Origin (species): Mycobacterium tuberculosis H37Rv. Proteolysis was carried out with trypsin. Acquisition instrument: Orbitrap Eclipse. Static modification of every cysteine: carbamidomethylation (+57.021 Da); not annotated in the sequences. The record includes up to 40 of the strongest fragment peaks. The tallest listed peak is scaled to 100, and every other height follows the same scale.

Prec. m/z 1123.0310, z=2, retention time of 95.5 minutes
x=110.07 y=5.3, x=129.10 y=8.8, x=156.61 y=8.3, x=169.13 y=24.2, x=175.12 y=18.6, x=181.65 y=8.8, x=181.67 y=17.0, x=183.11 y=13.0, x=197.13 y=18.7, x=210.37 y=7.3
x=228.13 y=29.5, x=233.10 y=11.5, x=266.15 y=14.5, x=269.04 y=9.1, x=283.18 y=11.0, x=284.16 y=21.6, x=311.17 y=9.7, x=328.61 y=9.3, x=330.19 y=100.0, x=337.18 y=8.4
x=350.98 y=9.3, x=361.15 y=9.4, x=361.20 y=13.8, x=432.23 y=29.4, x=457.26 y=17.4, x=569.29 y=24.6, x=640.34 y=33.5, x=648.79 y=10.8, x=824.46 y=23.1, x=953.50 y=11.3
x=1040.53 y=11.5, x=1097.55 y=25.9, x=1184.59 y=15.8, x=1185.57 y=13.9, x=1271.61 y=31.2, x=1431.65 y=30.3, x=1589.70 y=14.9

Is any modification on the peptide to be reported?
No, none to report.

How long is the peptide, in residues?
Residues: 22.

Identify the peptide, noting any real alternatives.
* AGVMTPVSACSSGSEAIAHAWR (high)

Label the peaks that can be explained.
imm. H 110.07; internal PV-CO 169.13; y1 175.12; internal PV 197.13; b3 228.13; internal MT 233.10; internal PVS-H2O 266.15; internal PVS 284.16; y2 361.20; y3 432.23; y4 569.29; y5 640.34; y7 824.46; y8 953.50; y9 1040.53; y10 1097.55; y11 1184.59; y12 1271.61; y13 1431.65; y15 1589.70

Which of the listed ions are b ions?
b3.

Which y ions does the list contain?
y1, y2, y3, y4, y5, y7, y8, y9, y10, y11, y12, y13 and y15.